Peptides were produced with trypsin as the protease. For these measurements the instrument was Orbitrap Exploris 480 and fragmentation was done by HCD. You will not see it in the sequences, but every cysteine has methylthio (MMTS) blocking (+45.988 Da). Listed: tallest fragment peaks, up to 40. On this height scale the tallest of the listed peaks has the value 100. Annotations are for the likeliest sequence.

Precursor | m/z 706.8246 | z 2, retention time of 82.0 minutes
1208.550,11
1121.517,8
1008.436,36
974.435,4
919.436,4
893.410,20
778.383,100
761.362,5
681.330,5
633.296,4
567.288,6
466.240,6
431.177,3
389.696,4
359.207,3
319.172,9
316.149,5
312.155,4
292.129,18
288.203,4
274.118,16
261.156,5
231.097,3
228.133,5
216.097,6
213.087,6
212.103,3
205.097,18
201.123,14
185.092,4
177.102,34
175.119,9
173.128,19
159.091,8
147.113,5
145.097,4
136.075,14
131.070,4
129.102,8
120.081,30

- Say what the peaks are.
  175.119 y1 +R; 319.172 y3 +GS; 466.240 y4 +F; 567.288 y5 +T; 681.330 y6 +N; 778.383 y7 +P; 389.696 y7 2+; 893.410 y8 +D; 1008.436 y9 +D; 1121.517 y10 +L; 1208.550 y11 +S; 205.097 b2 +GF; 292.129 b3 +S; 761.362 y7-NH3; 274.118 b3-H2O; 177.102 a2; 173.128 internal SL-CO; 185.092 internal DP-CO; 201.123 internal SL; 212.103 internal PN; 213.087 internal DP; 216.097 internal NT; 316.149 internal SLD; 431.177 internal SLDD; 120.081 F immonium

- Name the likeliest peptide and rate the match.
  GFSLDDPNTFGSR
Assignment confidence: confident

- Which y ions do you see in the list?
  y1, y3, y4, y5, y6, y7, y8, y9, y10 and y11.

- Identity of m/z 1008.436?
  m/z 1008.436 is y9: the last 9 residues (DDPNTFGSR), charge 1+.

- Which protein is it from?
  Histidine kinase/HSP90-like ATPase domain-containing protein (AXG93_4689s1050, A0A176WK91), residues 650 to 662.